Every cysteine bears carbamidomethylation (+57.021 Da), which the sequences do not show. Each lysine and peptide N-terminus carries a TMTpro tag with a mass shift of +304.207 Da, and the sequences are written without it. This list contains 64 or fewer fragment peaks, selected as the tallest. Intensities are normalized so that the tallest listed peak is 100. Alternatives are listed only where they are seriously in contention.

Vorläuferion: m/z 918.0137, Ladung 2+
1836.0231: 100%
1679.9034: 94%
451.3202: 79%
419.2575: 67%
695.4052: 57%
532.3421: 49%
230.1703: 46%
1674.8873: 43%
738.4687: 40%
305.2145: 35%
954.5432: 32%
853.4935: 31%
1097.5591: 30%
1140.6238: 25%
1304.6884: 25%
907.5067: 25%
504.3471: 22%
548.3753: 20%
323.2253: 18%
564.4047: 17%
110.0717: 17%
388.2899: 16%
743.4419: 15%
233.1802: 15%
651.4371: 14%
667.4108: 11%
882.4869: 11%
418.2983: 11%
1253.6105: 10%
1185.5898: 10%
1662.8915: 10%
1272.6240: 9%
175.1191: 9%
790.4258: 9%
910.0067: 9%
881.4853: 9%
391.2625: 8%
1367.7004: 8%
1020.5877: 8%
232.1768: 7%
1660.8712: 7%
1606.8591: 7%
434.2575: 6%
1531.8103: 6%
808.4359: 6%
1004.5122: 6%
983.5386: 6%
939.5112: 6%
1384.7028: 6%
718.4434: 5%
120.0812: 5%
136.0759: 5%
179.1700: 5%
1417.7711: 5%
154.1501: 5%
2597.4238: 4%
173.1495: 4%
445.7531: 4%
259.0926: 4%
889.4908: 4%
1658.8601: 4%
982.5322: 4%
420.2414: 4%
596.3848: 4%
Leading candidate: NIYWTDSSLK (99%)
Error: +0.4 ppm
Taxon: Python bivittatus
Observed mass: 1834.013 Da
Matched peaks:
imm Y: 136.0759
tag ion: 305.2145
a1: 391.2625
b1: 419.2575
y1: 451.3202
a2: 504.3471
b2: 532.3421
y2: 564.4047
y3: 651.4371
a3: 667.4108
b3: 695.4052
y4: 738.4687
y5: 853.4935
b4: 881.4853
y6: 954.5432
b5: 982.5322
b6: 1097.5591
y7: 1140.6238
b8-H2O: 1253.6105
b9: 1384.7028

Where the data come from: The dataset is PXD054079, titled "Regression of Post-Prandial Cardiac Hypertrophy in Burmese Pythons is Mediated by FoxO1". Material from Python bivittatus was analysed. Sample conditions: material: heart ventricle tissue; mixed: pooled feeding timepoints (TMT multiplex). The digest was prepared with trypsin. Instrument for these spectra: Q Exactive HF-X. Processing: isotope clusters collapsed and converted to charge 1; other peaks left as measured.